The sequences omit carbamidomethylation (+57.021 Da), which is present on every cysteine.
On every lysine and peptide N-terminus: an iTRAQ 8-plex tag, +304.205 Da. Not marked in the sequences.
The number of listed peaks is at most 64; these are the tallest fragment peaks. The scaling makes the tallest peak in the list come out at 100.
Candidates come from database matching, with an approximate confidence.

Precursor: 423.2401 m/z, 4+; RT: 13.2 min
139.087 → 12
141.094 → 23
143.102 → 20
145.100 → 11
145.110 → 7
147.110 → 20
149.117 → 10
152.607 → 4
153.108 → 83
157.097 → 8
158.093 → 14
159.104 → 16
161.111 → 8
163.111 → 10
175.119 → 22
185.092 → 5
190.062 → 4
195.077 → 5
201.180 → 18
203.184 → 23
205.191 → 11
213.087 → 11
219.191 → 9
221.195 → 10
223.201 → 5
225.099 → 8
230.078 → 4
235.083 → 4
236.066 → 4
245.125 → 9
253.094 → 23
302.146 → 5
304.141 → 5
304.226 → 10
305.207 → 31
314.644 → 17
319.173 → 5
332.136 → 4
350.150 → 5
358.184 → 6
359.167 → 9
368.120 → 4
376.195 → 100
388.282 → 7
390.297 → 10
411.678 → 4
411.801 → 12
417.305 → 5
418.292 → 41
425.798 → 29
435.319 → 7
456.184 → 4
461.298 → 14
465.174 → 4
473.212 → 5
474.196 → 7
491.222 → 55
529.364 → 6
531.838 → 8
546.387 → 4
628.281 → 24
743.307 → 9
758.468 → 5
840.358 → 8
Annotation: y1-NH3 (158.093), y1 (175.119), internal-PD-CO (185.092), internal-PD (213.087), internal-DH-CO (225.099), internal-DGG (230.078), y2-NH3 (245.125), internal-DH (253.094), y3-NH3 (302.146), y6²⁺ (314.644), y3 (319.173), y4-H2O (358.184), y4-NH3 (359.167), internal-DHD (368.120), y4 (376.195), a1 (390.297), y8-H2O²⁺ (411.678), b1 (418.292), b2²⁺ (425.798), internal-PDHD (465.174), y5-H2O (473.212), y5-NH3 (474.196), y5 (491.222), b4²⁺ (531.838), y6 (628.281), y7 (743.307), y8 (840.358)
Sequence: LKPDHDGGSR
P(correct): 99%
Formula: C58[13C]14H120N22[15N]2O22
Precursor mass error: -6.3 ppm
Intensity explained: 50%
Cleavages seen: 8 of 9

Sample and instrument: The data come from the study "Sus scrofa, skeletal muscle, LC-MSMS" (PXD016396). The sample was obtained from Sus scrofa domesticus. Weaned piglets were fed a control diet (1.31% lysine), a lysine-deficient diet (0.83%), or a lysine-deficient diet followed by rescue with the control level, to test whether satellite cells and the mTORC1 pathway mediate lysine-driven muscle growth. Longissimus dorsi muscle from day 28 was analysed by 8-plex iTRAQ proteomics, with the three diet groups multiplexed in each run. Sample details: run type: fraction series; strain: Duroc x Landrace x Large White crossbred; material: longissimus dorsi skeletal muscle; multiplexed diets: control (1.31% lysine), lysine deficiency (0.83% lysine), lysine rescue, pooled reference; fraction: 10. Proteolysis: trypsin. Which instrument and fragmentation? Orbitrap Fusion and HCD.